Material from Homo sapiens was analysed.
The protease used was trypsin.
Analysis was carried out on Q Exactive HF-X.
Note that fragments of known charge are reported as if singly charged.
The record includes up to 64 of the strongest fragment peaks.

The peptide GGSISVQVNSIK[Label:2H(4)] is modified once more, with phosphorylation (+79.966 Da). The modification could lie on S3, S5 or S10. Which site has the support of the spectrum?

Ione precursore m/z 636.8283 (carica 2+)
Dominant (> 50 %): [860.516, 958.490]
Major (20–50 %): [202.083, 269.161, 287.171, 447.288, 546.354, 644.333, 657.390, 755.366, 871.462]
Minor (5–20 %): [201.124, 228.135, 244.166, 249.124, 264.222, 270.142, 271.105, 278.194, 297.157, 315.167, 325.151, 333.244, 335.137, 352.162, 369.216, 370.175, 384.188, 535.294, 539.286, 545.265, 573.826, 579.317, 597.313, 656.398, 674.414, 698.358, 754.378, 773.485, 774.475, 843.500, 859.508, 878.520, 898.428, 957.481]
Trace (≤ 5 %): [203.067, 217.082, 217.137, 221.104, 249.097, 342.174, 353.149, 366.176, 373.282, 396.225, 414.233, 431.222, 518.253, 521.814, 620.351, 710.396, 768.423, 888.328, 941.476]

Judged by y4 at 545.265, y5 at 644.333 and y7 at 871.462, the fit is to S10 and not to S5. b3 at 202.083, y7 at 871.462 and y8 at 958.490: consistent with S10, not with S3. The modified site is S10, giving GGSISVQVNS[Phospho]IK[Label:2H(4)].

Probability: 99%
Ion assignments:
y2	264.222
y3	431.222
y4	545.265
y5	644.333
y7	871.462
y8	958.490
b3	202.083
b4	315.167
y3-H3PO4	333.244
y4-H3PO4	447.288
y5-H3PO4	546.354
y6-H3PO4	674.414
y6-H2O	754.378
y6-NH3	755.366
y7-H3PO4	773.485
y8-H3PO4	860.516
b4-H2O	297.157
b5-H2O	384.188
a4	287.171
int(SI)	201.124
int(VQ)	228.135
int(SVQV)	414.233